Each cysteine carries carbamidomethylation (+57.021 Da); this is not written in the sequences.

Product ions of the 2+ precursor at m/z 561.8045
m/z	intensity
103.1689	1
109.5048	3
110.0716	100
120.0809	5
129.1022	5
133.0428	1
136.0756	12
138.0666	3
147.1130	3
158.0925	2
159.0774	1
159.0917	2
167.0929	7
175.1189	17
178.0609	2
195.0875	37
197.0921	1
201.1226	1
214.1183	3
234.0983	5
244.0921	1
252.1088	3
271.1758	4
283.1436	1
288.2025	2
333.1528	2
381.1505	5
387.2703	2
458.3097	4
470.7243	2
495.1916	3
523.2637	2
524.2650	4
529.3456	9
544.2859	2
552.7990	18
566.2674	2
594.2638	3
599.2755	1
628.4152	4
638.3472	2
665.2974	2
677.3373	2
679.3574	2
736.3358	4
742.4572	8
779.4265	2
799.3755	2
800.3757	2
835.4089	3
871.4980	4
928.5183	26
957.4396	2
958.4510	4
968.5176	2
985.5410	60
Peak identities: 110.0716 imm. H; 985.5410 y10; 195.0875 b2; 928.5183 y9; 552.7990 parent-H2O^2; 175.1189 y1; 529.3456 y5; 742.4572 y7; 167.0929 a2; 234.0983 b3-H2O; 381.1505 b4; 628.4152 y6; 271.1758 y2-NH3; 458.3097 y4; 871.4980 y8; 736.3358 b8; 252.1088 b3; 495.1916 b5; 835.4089 b9; 594.2638 b6; 214.1183 int(NV); 665.2974 b7; 158.0925 y1-NH3; 288.2025 y2; 968.5176 y10-NH3; 387.2703 y3; 333.1528 b7^2; 566.2674 a6; 244.0921 int(EN)
First choice: HGGENVAAVLR (0.99)
Modifications: none; Monoisotopic mass: 1121.5942 Da; Intensity explained: 83%; Cleavages seen: 10 of 10; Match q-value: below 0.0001; Source protein: 2-hydroxyacyl-CoA lyase 2 (ILVBL, A1L0T0); Protein positions: 53-63; Protein's organism: Homo sapiens; Precursor neutral mass: 1121.594 Da

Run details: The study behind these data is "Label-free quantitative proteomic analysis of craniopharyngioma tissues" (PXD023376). Derived from Homo sapiens. Recorded for this sample: material: tumor tissue; clinical group: adamantinomatous craniopharyngioma. The peptides come from proteins digested with trypsin. Spectra were recorded on Q Exactive Plus using HCD fragmentation.